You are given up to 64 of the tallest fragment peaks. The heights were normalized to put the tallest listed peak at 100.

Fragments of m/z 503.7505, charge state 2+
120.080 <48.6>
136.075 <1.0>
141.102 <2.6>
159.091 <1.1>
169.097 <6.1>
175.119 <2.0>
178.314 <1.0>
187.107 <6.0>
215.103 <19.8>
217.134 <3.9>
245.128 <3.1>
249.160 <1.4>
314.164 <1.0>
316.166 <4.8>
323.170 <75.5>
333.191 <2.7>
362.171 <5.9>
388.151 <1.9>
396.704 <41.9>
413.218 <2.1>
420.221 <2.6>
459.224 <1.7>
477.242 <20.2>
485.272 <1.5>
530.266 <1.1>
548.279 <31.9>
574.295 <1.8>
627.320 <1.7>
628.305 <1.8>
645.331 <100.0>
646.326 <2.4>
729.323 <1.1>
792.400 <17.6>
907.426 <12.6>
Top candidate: VDFPAGSASR, probability 0.99
Modifications: none
Calculated monoisotopic mass: 1005.4880 Da
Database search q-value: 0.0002
Precursor neutral mass: 1005.486 Da
Marked peaks:
120.080  F immonium
141.102  int. PA-28
169.097  int. PA
175.119  y1
187.107  a2
215.103  b2
217.134  int. FP-28
245.128  int. FP
314.164  y7-18^2
316.166  int. FPA
323.170  y7^2
333.191  y3
362.171  b3
396.704  y8^2
420.221  y4
459.224  b4
477.242  y5
530.266  b5
548.279  y6
627.320  y7-18
628.305  y7-17
645.331  y7
792.400  y8
907.426  y9

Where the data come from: The study's record names Yarrowia lipolytica and Rhodotorula toruloides. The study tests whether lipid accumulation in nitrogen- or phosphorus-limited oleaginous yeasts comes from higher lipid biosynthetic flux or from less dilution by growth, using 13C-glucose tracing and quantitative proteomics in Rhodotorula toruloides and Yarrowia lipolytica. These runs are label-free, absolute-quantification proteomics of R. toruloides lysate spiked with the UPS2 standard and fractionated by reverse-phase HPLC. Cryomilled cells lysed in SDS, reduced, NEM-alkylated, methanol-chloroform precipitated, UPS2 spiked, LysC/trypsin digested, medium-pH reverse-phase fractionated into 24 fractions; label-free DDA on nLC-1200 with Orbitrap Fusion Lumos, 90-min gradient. Sample details: strain: IFO0880; material: cells; method: label-free data-dependent acquisition, Orbitrap Fusion Lumos. Peptides were produced with trypsin as the protease. MS/MS fragmentation: HCD.